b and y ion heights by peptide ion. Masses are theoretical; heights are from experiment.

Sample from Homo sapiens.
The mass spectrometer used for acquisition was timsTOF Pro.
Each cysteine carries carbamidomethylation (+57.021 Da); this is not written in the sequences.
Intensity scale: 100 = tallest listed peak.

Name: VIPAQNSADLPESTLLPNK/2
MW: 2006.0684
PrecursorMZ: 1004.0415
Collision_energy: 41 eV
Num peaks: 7
261.16 57 y2
358.21 100 y3
772.46 26 y7
896.45 45 b9
998.55 61 y9
1009.53 33 b10
1297.70 57 y12

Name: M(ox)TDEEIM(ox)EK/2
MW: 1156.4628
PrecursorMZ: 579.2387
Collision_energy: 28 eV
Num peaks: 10
249.09 52 b2
276.16 68 y2
423.19 40 y3
536.27 75 y4
622.20 42 b5
665.32 100 y5
735.29 27 b6
794.36 59 y6
909.39 6 y7
1010.43 43 y8

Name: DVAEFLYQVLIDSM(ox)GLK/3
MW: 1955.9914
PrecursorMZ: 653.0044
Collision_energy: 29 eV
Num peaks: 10
551.29 100 y5
562.25 44 b5
666.31 46 y6
675.33 94 b6
779.40 57 y7
838.40 47 b7
892.48 29 y8
966.46 33 b8
991.55 72 y9
1282.67 30 y11

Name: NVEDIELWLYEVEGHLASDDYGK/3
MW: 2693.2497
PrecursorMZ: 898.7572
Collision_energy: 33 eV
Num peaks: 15
458.19 60 b4
482.22 51 y4
571.27 93 b5
645.80 100 y12(2+)
710.32 93 y13(2+)
813.40 38 b7
848.40 58 y15(2+)
941.44 54 y16(2+)
999.48 32 b8
1062.49 83 y10
1062.50 49 y18(2+)
1112.56 51 b9
1119.04 73 y19(2+)
1176.56 55 y20(2+)
1241.08 40 y21(2+)

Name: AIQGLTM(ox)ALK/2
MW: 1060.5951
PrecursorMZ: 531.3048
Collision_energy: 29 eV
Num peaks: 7
313.19 46 b3
483.29 100 b5
584.34 73 b6
731.38 67 b7
802.41 44 b8
877.48 75 y8
915.50 77 b9

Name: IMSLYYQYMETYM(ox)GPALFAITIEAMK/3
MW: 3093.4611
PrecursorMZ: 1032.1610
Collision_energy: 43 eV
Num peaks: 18
332.16 76 b3
349.19 45 y3
445.25 31 b4
478.23 42 y4
568.82 100 y10(2+)
591.32 49 y5
608.31 46 b5
652.87 41 y12(2+)
681.38 52 y13(2+)
692.36 38 y6
805.45 32 y7
876.49 42 y8
1023.55 23 y9
1062.50 14 b8
1136.64 18 y10
1162.55 43 y20(2+)
1325.62 34 y22(2+)
1361.75 20 y13

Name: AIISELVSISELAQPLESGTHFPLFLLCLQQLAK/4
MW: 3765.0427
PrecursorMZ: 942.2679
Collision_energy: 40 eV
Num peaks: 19
331.23 64 y3
430.74 62 y7(2+)
459.29 53 y4
487.28 62 y8(2+)
514.29 65 b5
543.82 86 y9(2+)
587.35 81 y5
617.35 22 y10(2+)
627.37 30 b6
700.44 100 y6
726.44 53 b7
813.47 27 b8
860.47 34 y7
926.56 24 b9
973.55 29 y8
1013.59 31 b10
1142.63 33 b11
1156.63 42 y20(2+)
1220.66 54 y21(2+)

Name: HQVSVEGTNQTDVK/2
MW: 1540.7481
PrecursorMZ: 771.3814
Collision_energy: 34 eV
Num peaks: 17
246.18 55 y2
266.12 34 b2
365.19 76 b3
452.23 76 b4
551.29 47 b5
590.31 100 y5
680.34 66 b6
737.36 35 b7
805.41 30 y7
838.41 47 b8
862.43 52 y8
952.45 27 b9
991.47 14 y9
1177.57 52 y11
1276.64 35 y12
1296.58 20 b12
1404.70 6 y13